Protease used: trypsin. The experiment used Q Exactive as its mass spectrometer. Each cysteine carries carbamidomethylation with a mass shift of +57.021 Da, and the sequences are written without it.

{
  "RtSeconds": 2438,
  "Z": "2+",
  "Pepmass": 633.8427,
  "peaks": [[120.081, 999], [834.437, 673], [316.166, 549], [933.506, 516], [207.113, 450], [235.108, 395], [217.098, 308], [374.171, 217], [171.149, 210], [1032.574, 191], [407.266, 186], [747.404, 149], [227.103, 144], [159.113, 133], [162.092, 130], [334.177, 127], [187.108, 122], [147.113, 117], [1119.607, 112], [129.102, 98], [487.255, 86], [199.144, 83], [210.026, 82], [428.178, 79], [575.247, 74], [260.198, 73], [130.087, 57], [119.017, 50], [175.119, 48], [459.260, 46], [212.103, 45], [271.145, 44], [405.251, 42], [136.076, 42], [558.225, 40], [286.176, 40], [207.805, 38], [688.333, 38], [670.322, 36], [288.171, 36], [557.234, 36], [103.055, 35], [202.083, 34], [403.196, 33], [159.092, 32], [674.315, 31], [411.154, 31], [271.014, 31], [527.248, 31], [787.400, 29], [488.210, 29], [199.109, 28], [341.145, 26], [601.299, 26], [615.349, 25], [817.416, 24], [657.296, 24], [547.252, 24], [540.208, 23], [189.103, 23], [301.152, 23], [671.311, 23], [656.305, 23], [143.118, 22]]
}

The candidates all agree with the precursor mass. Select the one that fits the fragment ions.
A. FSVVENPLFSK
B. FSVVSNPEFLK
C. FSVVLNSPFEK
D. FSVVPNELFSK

B fits best. Looking at matched b and y ions, we get 7 for A, 10 for B, 8 for C and 7 for D.

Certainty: 99%
Ion assignments:
- 120.08: imm. F
- 129.10: y1-H2O+
- 130.09: y1-NH3+
- 147.11: y1+
- 159.11: internal-SV-CO
- 171.15: internal-VV-CO
- 187.11: internal-SV
- 199.11: internal-PE-CO
- 199.14: internal-VV
- 202.08: internal-SN
- 207.11: a2+
- 212.10: internal-NP
- 217.10: b2-H2O+
- 227.10: internal-PE
- 235.11: b2+
- 260.20: y2+
- 286.18: internal-SVV
- 301.15: internal-VSN
- 316.17: b3-H2O+
- 334.18: b3+
- 341.15: internal-NPE
- 374.17: internal-PEF
- 407.27: y3+
- 428.18: internal-SNPE
- 487.26: internal-PEFL
- 615.35: y5-H2O+
- 747.40: y6+
- 817.42: y7-NH3+
- 834.44: y7+
- 933.51: y8+
- 1032.57: y9+
- 1119.61: y10+